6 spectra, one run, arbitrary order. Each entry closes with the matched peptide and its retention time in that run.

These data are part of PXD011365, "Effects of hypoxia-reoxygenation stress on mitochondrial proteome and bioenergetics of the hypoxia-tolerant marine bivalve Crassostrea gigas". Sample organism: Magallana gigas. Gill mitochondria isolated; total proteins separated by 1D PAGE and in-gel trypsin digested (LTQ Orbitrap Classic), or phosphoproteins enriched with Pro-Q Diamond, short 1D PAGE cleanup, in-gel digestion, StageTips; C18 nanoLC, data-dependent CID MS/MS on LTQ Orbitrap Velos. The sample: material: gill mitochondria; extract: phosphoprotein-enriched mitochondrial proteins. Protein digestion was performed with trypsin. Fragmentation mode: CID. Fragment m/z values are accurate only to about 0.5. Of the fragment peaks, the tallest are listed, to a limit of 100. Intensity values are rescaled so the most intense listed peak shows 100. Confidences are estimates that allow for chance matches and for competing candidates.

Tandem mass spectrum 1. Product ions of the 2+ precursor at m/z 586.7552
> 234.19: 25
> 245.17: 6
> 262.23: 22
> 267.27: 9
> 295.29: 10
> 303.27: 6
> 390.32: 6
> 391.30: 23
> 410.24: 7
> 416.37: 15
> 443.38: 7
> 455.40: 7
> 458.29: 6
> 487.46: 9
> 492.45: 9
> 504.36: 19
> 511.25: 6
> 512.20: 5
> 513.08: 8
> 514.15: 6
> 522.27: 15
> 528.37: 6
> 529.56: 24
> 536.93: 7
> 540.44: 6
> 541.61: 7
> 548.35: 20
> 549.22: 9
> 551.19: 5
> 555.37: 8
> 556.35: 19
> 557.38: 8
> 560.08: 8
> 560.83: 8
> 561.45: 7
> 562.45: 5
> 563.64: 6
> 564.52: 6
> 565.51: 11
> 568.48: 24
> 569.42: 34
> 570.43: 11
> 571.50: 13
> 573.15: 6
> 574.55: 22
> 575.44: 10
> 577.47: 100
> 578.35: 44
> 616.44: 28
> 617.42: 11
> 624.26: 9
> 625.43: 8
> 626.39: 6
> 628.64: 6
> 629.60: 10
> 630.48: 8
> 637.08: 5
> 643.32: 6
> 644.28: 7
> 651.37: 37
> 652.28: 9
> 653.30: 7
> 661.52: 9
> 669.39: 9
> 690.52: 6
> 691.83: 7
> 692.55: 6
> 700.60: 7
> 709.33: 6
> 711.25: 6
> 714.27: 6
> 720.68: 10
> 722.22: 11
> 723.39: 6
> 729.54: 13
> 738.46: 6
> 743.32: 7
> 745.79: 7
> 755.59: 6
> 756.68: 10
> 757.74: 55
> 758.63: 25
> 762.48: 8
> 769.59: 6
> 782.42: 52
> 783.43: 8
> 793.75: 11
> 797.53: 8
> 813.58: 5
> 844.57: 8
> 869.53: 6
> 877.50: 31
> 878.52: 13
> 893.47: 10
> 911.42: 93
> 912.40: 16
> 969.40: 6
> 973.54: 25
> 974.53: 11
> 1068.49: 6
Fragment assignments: 390.32 y(4), 504.36 y(5), 651.37 y(6), 782.42 y(7), 911.42 y(8), 262.23 b(2), 391.30 b(3), 522.27 b(4), 669.39 b(5), 969.40 b(8), 893.47 y(8)-H2O, 245.17 b(2)-NH3, 234.19 a(2), 577.47 parent-H2O++, 912.40 y(8) 13C
Top hit: NFEMFNADGK
Match confidence: high
Alternatives: none close
RT: 83.0 min

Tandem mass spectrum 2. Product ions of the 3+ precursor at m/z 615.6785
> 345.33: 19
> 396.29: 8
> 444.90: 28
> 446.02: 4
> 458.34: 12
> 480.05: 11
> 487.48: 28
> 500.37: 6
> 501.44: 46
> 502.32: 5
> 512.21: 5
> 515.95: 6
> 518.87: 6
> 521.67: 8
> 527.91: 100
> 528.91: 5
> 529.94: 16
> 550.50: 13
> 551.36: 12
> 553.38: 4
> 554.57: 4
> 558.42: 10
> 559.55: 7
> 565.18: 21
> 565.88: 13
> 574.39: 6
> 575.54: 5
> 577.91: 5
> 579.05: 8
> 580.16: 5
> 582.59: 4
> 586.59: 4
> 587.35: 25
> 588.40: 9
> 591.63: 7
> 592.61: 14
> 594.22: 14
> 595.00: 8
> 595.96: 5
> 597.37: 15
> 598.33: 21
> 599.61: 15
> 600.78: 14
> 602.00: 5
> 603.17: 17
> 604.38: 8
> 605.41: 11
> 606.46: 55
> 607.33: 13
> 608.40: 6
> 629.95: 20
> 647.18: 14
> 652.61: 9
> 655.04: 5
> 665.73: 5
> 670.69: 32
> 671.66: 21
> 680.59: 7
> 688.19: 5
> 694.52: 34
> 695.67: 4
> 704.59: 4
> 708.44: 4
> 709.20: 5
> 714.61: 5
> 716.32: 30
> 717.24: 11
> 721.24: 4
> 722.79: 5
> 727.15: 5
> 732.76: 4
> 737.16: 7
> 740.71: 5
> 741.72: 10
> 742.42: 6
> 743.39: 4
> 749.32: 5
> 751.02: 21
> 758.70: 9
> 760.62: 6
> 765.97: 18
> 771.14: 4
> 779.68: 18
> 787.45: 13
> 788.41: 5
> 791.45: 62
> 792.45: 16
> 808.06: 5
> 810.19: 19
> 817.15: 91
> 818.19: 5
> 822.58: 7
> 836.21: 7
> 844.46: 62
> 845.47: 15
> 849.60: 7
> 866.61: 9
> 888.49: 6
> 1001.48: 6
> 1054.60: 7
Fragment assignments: 345.33 y(3), 458.34 y(4), 587.35 y(5), 716.32 y(6), 787.45 y(7), 844.46 y(8), 1054.60 y(10), 527.91 y(10)++, 817.15 y(15)++, 866.61 y(16)++, 791.45 b(7), 888.49 b(8), 444.90 b(8)++, 1001.48 b(9), 501.44 b(9)++, 529.94 b(10)++, 629.95 b(12)++, 694.52 b(13)++, 751.02 b(14)++, 779.68 b(15)++, 574.39 b(5)-H2O, 588.40 y(5) 13C, 717.24 y(6) 13C, 788.41 y(7) 13C, 792.45 b(7) 13C, 845.47 y(8) 13C
Top hit: IVLEHAQPLGAEEIGLR
Match confidence: high
Alternatives: none close
RT: 87.0 min

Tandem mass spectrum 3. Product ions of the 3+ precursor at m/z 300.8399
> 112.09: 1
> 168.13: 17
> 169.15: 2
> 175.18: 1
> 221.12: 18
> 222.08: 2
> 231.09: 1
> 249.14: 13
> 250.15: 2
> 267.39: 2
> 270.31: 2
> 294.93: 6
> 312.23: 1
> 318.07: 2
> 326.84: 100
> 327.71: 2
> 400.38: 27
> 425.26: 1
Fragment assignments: 326.84 y(5)++, 400.38 y(6)++, 267.39 y(6)+++, 249.14 b(2), 221.12 a(2)
Top hit: TFLNIHR
Match confidence: high
Alternatives: none close
RT: 46.1 min

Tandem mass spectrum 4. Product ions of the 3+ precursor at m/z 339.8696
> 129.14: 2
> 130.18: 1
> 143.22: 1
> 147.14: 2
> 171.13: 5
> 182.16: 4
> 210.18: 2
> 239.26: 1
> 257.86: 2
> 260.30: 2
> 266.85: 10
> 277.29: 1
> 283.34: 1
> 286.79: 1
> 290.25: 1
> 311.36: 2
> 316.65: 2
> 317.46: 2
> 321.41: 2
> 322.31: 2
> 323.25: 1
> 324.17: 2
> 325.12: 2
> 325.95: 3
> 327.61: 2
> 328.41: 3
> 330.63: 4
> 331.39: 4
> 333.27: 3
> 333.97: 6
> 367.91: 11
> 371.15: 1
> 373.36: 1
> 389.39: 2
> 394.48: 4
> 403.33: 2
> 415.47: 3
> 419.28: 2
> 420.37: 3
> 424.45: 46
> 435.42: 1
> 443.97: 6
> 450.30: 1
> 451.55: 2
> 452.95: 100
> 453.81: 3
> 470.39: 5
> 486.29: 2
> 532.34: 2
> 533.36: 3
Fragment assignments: 147.14 y(1), 266.85 y(5)++, 367.91 y(7)++, 424.45 y(8)++, 452.95 y(9)++, 171.13 b(2)
Top hit: LGLSDGSIKK
Match confidence: high
Alternatives: none close
RT: 36.0 min

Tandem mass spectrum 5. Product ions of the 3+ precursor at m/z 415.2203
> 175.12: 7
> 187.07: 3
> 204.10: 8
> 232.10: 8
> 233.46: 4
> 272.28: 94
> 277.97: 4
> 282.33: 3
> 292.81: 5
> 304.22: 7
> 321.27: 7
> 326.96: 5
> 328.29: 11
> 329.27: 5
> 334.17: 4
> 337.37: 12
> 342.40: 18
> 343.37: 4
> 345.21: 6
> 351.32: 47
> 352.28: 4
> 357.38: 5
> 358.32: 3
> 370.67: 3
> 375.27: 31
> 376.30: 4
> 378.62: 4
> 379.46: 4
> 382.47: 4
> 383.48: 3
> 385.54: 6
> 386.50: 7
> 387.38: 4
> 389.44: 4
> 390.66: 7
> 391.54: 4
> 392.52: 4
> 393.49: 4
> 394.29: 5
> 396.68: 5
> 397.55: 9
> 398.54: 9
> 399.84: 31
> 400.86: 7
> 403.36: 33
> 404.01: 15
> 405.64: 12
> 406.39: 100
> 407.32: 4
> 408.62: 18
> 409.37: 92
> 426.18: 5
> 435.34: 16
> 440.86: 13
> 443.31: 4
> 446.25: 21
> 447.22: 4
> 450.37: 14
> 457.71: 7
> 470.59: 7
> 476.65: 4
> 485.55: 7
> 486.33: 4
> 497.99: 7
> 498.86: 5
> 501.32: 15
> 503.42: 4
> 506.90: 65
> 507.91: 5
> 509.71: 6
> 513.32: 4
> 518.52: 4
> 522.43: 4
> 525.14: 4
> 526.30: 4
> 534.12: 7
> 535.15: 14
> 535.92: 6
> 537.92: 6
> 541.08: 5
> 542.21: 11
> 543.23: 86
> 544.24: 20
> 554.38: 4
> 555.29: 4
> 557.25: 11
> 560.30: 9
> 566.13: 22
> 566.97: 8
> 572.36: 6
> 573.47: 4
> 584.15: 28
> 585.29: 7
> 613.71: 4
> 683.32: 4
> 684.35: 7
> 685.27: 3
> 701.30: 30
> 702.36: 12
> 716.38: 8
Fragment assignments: 175.12 y(1), 304.22 y(2), 375.27 y(3), 446.25 y(4), 543.23 y(5), 272.28 y(5)++, 450.37 y(8)++, 506.90 y(9)++, 542.21 y(10)++, 232.10 b(2), 345.21 b(3), 572.36 b(5), 701.30 b(6), 351.32 b(6)++, 399.84 b(7)++, 435.34 b(8)++, 535.15 b(10)++, 342.40 b(6)-H2O++, 204.10 a(2), 409.37 parent-H2O+++, 376.30 y(3) 13C, 447.22 y(4) 13C, 544.24 y(5) 13C, 702.36 b(6) 13C
Top hit: C(+57.02)AIKVEPAAER
Match confidence: high
Alternatives: none close
RT: 27.3 min

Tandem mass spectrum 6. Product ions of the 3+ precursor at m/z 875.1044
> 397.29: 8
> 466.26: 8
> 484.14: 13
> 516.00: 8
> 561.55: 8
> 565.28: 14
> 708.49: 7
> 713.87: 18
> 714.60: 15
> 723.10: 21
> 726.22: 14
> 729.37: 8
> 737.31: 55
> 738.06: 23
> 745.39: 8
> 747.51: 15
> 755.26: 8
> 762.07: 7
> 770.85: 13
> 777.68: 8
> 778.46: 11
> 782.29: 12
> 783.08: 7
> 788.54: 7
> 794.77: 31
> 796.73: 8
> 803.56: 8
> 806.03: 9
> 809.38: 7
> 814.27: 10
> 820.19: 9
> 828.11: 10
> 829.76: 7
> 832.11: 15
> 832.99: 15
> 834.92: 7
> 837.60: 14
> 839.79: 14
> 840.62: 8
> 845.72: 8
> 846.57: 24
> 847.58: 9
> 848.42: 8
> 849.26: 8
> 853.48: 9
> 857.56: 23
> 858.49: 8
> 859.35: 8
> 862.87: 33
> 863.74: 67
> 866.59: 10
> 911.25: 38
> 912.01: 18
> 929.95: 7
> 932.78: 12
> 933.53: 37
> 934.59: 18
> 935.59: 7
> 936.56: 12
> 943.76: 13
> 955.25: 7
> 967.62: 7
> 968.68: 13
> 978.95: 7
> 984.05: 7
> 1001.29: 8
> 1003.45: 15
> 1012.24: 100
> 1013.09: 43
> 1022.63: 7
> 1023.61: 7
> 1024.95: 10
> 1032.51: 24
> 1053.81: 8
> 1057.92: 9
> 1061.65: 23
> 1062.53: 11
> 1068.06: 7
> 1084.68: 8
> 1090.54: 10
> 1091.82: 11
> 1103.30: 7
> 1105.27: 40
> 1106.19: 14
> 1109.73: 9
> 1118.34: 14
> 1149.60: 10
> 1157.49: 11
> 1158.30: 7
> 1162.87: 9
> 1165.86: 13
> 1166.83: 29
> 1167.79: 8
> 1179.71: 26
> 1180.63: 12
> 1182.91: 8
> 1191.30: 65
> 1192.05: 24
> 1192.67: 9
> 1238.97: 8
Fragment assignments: 747.51 y(7), 933.53 y(8), 1032.51 y(9), 1179.71 y(10), 726.22 y(12)++, 911.25 y(15)++, 968.68 y(16)++, 1012.24 y(17)++, 1061.65 y(18)++, 1105.27 y(19)++, 737.31 y(19)+++, 1162.87 y(20)++, 1191.30 y(21)++, 794.77 y(21)+++, 803.56 b(8), 723.10 b(13)++, 796.73 b(14)++, 1103.30 b(19)++, 397.29 b(4)-H2O, 934.59 y(8) 13C, 1180.63 y(10) 13C
Top hit: ELGDSVSDEKLRDFVWNTLQSGK
Match confidence: high
Alternatives: none close
RT: 154.2 min